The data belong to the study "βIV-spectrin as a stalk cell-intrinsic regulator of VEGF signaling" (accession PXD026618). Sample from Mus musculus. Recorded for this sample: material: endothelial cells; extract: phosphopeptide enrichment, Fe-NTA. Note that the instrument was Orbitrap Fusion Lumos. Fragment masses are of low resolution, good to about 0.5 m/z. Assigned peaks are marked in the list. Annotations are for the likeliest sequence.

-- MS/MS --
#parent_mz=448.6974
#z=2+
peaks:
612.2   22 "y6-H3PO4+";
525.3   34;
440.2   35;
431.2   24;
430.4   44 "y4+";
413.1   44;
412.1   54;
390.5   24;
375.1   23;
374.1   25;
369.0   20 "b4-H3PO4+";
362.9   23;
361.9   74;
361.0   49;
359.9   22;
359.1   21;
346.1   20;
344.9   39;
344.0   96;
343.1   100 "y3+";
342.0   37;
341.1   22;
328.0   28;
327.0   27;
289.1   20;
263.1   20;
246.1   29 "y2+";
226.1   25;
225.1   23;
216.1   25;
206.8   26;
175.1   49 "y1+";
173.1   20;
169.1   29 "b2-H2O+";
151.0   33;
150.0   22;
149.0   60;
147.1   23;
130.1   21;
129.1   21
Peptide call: EGS(ph)LSPAR 65%; or EGSLS(ph)PAR 35%
Same sequence; the site is what is uncertain.